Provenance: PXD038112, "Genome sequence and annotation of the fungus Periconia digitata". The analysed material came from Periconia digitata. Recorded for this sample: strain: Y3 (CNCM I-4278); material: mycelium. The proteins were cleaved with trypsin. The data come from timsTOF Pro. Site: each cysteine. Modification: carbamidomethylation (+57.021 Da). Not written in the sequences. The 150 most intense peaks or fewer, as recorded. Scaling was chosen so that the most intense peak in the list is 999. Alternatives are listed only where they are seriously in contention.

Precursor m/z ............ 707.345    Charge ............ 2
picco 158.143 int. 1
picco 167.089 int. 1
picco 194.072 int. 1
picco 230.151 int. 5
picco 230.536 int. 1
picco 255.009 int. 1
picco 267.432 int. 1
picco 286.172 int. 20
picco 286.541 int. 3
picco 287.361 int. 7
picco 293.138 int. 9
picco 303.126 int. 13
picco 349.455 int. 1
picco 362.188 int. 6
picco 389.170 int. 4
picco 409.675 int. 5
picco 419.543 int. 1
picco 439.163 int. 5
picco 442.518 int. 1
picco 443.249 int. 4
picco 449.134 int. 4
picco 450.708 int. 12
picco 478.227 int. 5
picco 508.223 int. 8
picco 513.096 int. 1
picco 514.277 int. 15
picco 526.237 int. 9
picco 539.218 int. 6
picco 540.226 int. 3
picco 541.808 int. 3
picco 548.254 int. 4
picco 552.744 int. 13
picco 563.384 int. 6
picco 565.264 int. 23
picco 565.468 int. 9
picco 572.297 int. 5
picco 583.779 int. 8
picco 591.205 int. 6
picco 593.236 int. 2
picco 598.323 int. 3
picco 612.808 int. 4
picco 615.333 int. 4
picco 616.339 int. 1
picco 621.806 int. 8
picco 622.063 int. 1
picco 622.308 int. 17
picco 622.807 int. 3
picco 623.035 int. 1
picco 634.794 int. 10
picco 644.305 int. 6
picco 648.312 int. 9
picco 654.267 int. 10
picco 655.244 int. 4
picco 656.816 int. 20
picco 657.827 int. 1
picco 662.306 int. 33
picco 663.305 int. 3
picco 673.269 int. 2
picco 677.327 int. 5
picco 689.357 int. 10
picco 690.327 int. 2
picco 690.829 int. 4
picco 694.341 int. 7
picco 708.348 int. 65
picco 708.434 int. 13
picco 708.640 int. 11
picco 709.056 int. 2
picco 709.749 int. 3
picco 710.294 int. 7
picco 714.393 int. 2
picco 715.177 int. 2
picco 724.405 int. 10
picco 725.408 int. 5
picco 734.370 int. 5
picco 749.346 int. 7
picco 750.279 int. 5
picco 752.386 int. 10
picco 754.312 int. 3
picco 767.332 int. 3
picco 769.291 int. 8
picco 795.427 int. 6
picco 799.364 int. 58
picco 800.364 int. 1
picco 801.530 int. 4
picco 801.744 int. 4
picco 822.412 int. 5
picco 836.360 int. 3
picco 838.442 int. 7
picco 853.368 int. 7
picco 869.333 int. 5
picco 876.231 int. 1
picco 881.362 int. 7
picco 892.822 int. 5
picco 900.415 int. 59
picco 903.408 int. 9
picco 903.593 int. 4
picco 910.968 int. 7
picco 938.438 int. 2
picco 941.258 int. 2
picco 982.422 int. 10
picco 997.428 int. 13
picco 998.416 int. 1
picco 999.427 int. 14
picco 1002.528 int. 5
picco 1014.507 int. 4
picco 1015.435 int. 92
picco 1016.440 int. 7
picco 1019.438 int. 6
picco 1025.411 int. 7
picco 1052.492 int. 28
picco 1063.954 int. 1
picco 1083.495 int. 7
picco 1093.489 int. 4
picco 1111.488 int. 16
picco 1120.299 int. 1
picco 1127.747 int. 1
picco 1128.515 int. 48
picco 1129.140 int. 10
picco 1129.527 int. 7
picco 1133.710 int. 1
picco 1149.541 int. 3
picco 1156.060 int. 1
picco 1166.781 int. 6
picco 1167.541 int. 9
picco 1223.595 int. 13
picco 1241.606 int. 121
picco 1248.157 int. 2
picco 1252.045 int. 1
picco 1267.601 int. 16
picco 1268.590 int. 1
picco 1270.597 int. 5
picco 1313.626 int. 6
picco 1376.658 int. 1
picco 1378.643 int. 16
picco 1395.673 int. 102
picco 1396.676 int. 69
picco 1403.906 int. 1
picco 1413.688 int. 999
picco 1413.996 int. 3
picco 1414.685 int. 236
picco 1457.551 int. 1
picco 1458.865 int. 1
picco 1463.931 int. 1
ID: TALLDTHNADNTK [0.99]
Modified residues: none; Elemental formula: C58H96N18O23; Bond coverage: 11 of 12; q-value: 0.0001; Taxon: Periconia digitata; Observed mass: 1412.675 Da; Cleavage: one end was not made by the enzyme
Ions assigned: 548.254 y5, 662.306 y6 +N, 799.364 y7 +H, 900.415 y8 +T, 450.708 y8^2+, 1015.435 y9 +D, 508.223 y9^2+, 1128.515 y10 +L, 1241.606 y11 +L, 656.816 y12^2+ +A, 286.172 b3 +TAL, 514.277 b5 +LD, 615.333 b6 +T, 752.386 b7 +H, 1052.492 b10 +NAD, 583.779 b11^2+ +N, 1267.601 b12 +T, 230.151 y2-H2O, 644.305 y6-H2O, 997.428 y9-H2O, 998.416 y9-NH3, 1111.488 y10-NH3, 1223.595 y11-H2O, 648.312 y12-NH3^2+, 734.370 b7-H2O, 1413.688 precursor, 443.249 internal-LLDT, 616.339 b6 M+1, 663.305 y6 M+1, 800.364 y7 M+1, 1016.440 y9 M+1, 1129.527 y10 M+1, 1414.685 precursor M+1